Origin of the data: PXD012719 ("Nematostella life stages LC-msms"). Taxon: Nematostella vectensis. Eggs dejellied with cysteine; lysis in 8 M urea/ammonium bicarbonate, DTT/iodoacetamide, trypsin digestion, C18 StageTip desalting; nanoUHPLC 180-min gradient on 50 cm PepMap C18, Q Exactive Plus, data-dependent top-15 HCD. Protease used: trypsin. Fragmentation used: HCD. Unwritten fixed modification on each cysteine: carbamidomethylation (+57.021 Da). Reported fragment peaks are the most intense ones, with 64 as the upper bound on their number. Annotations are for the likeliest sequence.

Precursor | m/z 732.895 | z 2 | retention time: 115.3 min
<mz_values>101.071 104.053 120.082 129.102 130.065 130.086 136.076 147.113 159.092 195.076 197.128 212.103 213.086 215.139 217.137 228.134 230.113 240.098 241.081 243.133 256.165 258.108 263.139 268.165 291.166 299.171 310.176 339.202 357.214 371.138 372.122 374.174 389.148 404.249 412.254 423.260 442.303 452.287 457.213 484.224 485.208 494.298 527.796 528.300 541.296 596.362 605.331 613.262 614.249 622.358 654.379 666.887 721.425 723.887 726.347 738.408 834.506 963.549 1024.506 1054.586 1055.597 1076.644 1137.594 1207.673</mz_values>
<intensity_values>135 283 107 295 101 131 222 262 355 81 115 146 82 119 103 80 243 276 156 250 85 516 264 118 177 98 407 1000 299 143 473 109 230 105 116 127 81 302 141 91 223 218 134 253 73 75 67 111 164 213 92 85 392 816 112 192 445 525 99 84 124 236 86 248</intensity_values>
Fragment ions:
147.113 → y1 +K
310.176 → y2 +Y
423.260 → y3 +I
494.298 → y4 +A
622.358 → y5 +Q
721.425 → y6 +V
834.506 → y7 +I
963.549 → y8 +E
1076.644 → y9 +L
1207.673 → y10 +M
258.108 → b2 +QE
389.148 → b3 +M
129.102 → y1-H2O
130.086 → y1-NH3
605.331 → y5-NH3
240.098 → b2-H2O
241.081 → b2-NH3
371.138 → b3-H2O
372.122 → b3-NH3
484.224 → b4-H2O
485.208 → b4-NH3
613.262 → b5-H2O
614.249 → b5-NH3
726.347 → b6-H2O
1024.506 → b9-H2O
1137.594 → b10-H2O
101.071 → a1
230.113 → a2
723.887 → precursor-H2O^2+
215.139 → LE-CO internal
228.134 → VQ internal
243.133 → LE internal
299.171 → VQA internal
374.174 → EML internal
412.254 → IVQA internal
104.053 → immonium M
136.076 → immonium Y
Proposed peptides:
1) QEMLEIVQAIYK [firm]
Modifications: none; Matched intensity: 65%; Bond coverage: 10 of 11; Observed mass: 1463.775 Da; Stretches of unproven order: Q1-E2